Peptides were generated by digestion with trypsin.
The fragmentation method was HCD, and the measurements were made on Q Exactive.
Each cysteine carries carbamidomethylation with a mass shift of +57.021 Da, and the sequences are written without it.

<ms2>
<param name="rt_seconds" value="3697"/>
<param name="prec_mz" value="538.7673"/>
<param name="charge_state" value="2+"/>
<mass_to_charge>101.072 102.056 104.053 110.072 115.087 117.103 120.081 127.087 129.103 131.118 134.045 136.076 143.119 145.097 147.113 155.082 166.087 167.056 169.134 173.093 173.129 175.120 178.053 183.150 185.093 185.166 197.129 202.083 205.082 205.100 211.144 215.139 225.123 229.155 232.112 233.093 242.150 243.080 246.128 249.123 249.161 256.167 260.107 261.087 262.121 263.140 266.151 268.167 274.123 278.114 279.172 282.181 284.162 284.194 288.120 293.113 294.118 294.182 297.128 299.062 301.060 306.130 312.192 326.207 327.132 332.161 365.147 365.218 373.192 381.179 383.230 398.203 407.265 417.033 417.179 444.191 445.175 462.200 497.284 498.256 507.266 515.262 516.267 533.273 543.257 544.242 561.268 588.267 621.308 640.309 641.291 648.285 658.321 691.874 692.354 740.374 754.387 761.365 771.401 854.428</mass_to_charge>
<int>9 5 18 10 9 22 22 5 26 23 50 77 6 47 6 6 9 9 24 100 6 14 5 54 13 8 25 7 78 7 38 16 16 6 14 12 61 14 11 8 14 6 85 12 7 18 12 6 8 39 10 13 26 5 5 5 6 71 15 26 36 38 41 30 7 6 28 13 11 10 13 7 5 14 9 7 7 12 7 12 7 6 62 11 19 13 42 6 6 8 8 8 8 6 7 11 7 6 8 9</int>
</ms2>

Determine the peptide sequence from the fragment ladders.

Taking the precursor at m/z 538.7673 with its charge of 2+, we get a neutral mass of 1075.520 Da.

y ions, from the C-terminus, starting at water plus a proton (19.018):
y1 134.045: +115.027 = D
y2 205.082: +71.037 = A
y3 306.130: +101.048 = T
y5 516.267: +210.137 = a gap that may be L/I + P (this step gives no order)
From: last y ion; to: whole peptide (MH+); difference: 560.26 = a stretch that the mass alone does not identify

b ladder, read from the N-terminal end, beginning with a proton (1.007):
b2 278.114: +277.107 = a gap that may be N + Y (this step gives no order)
b3 365.147: +87.033 = S
b4 462.200: +97.053 = P
b5 561.268: +99.068 = V
b6 658.321: +97.053 = P
b7 771.401: +113.080 = L/I
Remainder from the last b ion to MH+ minus water: 287.12 = a gap that may be T + W (this step gives no order)

Reading, N- to C-terminus: (277.107 Da)SPVPLTAD (unresolved stretches are given as masses). L = Leu or Ile.

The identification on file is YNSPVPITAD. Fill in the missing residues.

- YN: calculated 277.106, observed 277.107
Calculated mass 1075.519 Da; observed 1075.520 Da.

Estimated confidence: firm, 99%
Matched peaks: y1 +D = 134.045, y2 +A = 205.082, y3 +T = 306.130, y5 +PI = 516.267, b2 +YN = 278.114, b3 +S = 365.147, b4 +P = 462.200, b5 +V = 561.268, b6 +P = 658.321, b7 +I = 771.401, y3-H2O = 288.120, y5-H2O = 498.256, b2-H2O = 260.107, b2-NH3 = 261.087, b4-H2O = 444.191, b4-NH3 = 445.175, b5-H2O = 543.257, b5-NH3 = 544.242, b6-H2O = 640.309, b6-NH3 = 641.291, a5 = 533.273, int SPV-H2O = 266.151, int SPV = 284.162, int PVP = 294.182, int PIT = 312.192, int PITA = 383.230, int NSPV = 398.203, int PVPI = 407.265, imm Y = 136.076